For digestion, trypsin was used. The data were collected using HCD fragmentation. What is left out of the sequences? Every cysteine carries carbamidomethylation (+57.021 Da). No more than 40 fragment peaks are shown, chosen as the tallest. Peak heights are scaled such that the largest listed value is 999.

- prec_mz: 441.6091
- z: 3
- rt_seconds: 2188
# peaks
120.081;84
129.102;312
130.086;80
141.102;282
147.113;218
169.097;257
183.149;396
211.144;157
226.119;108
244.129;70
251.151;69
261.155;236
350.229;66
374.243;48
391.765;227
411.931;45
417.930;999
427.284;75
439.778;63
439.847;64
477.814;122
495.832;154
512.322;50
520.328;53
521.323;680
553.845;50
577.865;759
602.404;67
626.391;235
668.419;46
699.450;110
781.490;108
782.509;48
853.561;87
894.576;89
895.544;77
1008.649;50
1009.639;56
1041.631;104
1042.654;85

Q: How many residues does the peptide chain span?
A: Residue count: 12.

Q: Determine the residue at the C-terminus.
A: The residue is lysine (K).

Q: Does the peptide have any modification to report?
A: Nope.

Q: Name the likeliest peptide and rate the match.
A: APLSTPRLLINK, 99%

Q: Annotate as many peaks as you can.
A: {"y1+": 147.113, "y2+": 261.155, "y3+": 374.243, "y7+": 853.561, "y7++": 427.284, "y9+": 1041.631, "y9++": 521.323, "y10++": 577.865, "y11++": 626.391, "y11+++": 417.930, "b2+": 169.097, "y1-H2O+": 129.102, "y1-NH3+": 130.086, "y2-NH3+": 244.129, "y9-H2O++": 512.322, "a2+": 141.102, "internal-PL-CO": 183.149, "internal-PL": 211.144}